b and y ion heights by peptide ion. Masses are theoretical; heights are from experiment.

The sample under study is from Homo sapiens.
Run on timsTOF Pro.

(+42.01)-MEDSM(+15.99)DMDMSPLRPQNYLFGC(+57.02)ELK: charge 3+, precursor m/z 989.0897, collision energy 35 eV
303.1009 42 b2
418.1279 39 b3
505.1599 76 b4
549.2701 40 y4
606.2916 100 y5
652.1953 41 b5
684.8345 57 y11^2
753.3600 42 y6
762.8850 27 y12^2
767.2222 58 b6
799.3037 37 b13^2
819.4271 23 y13^2
866.4440 40 y7
867.9534 67 y14^2
898.2627 32 b7
911.4694 48 y15^2
968.8809 10 b16^2
976.9897 43 y16^2
1013.2897 18 b8
1029.5073 12 y8
1034.5032 56 y17^2
1050.4125 20 b17^2
1100.0234 34 y18^2
1106.9545 29 b18^2
1143.5503 23 y9
1144.3302 10 b9
1157.5369 30 y19^2
1208.9995 40 b20^2
1231.0546 18 y20^2
1231.3622 29 b10
1271.6089 41 y10
1274.5706 45 y21^2
1332.0841 9 y22^2
1368.6616 5 y11
1396.6053 34 y23^2
1441.4990 21 b12

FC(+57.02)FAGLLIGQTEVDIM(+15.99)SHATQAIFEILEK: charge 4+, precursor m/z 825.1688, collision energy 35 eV
455.1747 47 b3
502.3235 34 y4
526.2119 43 b4
583.2333 8 b5
631.3661 44 y5
696.3174 50 b6
809.4015 56 b7
873.9584 80 y15^2
922.4855 16 b8
931.4719 100 y16^2
1045.5273 38 y18^2
1096.0511 51 y19^2

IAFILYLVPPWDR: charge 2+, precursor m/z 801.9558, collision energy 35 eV
332.1969 49 b3
445.2809 100 b4
476.2252 30 y3
558.3650 35 b5
670.3307 78 y5
721.4283 70 b6
769.3992 21 y6
834.5124 21 b7
882.4832 35 y7
933.5808 14 b8
1045.5465 27 y8
1158.6306 20 y9
1418.7831 21 y11

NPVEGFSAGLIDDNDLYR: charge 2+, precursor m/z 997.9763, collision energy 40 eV
311.1714 66 b3
338.1823 64 y2
440.2140 66 b4
497.2354 80 b5
644.3038 57 b6
680.3362 99 y5
731.3359 86 b7
795.3632 46 y6
802.3730 72 b8
859.3945 48 b9
910.3901 100 y7
972.4785 38 b10
1023.4742 55 y8
1085.5626 20 b11
1193.5797 48 y10
1264.6168 38 y11
1351.6488 56 y12
1555.7388 9 y14

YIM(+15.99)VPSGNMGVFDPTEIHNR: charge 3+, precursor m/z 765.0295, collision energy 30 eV
277.1547 24 b2
424.1901 100 b3
426.2208 28 y3
433.7276 38 y7^2
523.2585 98 b4
620.3112 42 b5
642.8202 24 y11^2
708.3405 6 y12^2
764.3647 9 b7
765.3619 71 y13^2
769.3951 18 y6
793.8726 37 y14^2
837.3887 19 y15^2
866.4479 28 y7
878.4077 10 b8
885.9150 54 y16^2
935.4492 30 y17^2
981.4749 30 y8
1002.9633 32 b18^2
1008.9669 32 y18^2
1009.4482 32 b9
1059.9847 18 b19^2
1066.4696 17 b10
1128.5432 28 y9
1284.6332 9 y11

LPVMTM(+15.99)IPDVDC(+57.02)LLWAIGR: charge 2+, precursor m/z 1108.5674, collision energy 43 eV
416.2616 100 y4
441.2530 98 b4
542.3007 37 b5
602.3409 57 y5
689.3361 75 b6
715.4250 55 y6
802.4202 40 b7
988.5397 16 y8
1103.5667 29 y9
1202.6350 42 y10
1414.7147 19 y12

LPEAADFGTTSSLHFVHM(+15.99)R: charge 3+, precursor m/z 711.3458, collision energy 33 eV
322.1544 47 y2
340.1867 24 b3
411.2238 59 b4
421.7081 25 y6^2
459.2133 24 y3
478.2502 31 y7^2
482.2609 34 b5
558.2817 80 y4
565.2822 68 y9^2
597.2878 45 b6
615.8060 35 y10^2
666.3299 37 y11^2
694.8406 100 y12^2
705.3501 9 y5
714.3437 33 b14^2
744.3563 57 b7
768.3748 45 y13^2
787.8779 14 b15^2
825.8883 66 y14^2
837.4121 26 b16^2
842.4090 3 y6
861.4069 80 y15^2
896.9254 33 y16^2
902.4254 24 b9
905.9416 38 b17^2
955.4930 12 y7
961.4467 36 y17^2
979.4593 59 b18^2
1009.9731 41 y18^2
1042.5251 9 y8
1129.5571 5 y9

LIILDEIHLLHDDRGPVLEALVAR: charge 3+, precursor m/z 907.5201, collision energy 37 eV
227.1754 100 b2
453.3435 34 b4
648.3751 67 y12^2
697.4131 14 b6
705.8886 56 y13^2
830.9601 39 y15^2
887.5021 43 y16^2
956.0316 61 y17^2
1134.6084 88 y20^2
1247.6925 31 y22^2
1273.7207 60 b23^2

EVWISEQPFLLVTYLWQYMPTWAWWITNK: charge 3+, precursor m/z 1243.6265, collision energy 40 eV
362.2034 100 y3
415.1976 80 b3
475.2875 92 y4
528.2817 18 b4
615.3137 24 b5
651.8351 25 y10^2
661.3668 50 y5
744.3563 53 b6
798.8870 95 y12^2
847.4461 49 y6
862.9163 35 y13^2
872.4149 53 b7
918.4832 44 y7
955.9560 73 y14^2
969.4677 35 b8
1012.4980 18 y15^2
1094.0297 24 y16^2
1104.5625 30 y8
1116.5360 45 b9
1144.5535 29 y17^2
1229.6201 11 b10
1250.6298 66 y19^2
1302.6630 72 y10
1342.7042 36 b11
1433.7035 24 y11
1441.7726 28 b12
1596.7667 36 y12

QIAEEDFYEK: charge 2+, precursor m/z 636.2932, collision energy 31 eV
276.1554 32 y2
313.1870 80 b3
439.2187 50 y3
442.2296 35 b4
586.2872 30 y4
701.3141 100 y5
830.3567 40 y6
833.3676 12 b7
959.3993 37 y7
996.4309 20 b8
1030.4364 81 y8
1125.4735 12 b9
1143.5205 28 y9

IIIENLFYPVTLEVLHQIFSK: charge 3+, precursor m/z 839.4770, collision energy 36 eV
227.1754 48 b2
234.1448 23 y2
340.2595 19 b3
381.2133 14 y3
436.7531 17 y7^2
469.3021 26 b4
494.2973 13 y4
550.8086 14 y9^2
583.3450 13 b5
622.3559 18 y5
657.8745 12 y11^2
696.4291 30 b6
755.9351 35 y13^2
759.4148 28 y6
837.4667 100 y14^2
843.4974 7 b7
872.4988 12 y7
911.0009 50 y15^2
948.0375 14 b16^2
967.5429 14 y16^2
971.5673 3 y8
1006.5608 12 b8
1024.5645 29 y17^2
1089.0857 20 y18^2
1100.6099 8 y9
1103.6135 12 b9
1145.6277 38 y19^2
1202.6820 9 b10
1213.6940 7 y10
1314.7416 6 y11
1413.8101 4 y12
1510.8628 4 y13

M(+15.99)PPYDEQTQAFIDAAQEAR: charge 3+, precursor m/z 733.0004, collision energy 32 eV
245.0954 42 b2
342.1482 24 b3
375.1987 32 y3
503.2572 45 y4
510.7591 49 y9^2
546.2776 28 y10^2
574.2944 53 y5
610.3069 40 y11^2
620.2385 34 b5
645.3315 100 y6
660.8307 64 y12^2
724.8600 3 y13^2
749.2811 10 b6
760.3584 67 y7
873.4424 37 y8
877.3397 55 b7
978.3873 18 b8
1020.5109 31 y9
1091.5480 21 y10
1106.4459 32 b9
1177.4830 18 b10
1219.6066 25 y11

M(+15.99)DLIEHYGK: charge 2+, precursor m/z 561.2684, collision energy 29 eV
204.1343 80 y2
263.0696 59 b2
367.1976 100 y3
376.1537 66 b3
489.2378 72 b4
504.2565 55 y4
633.2991 52 y5
974.4942 51 y8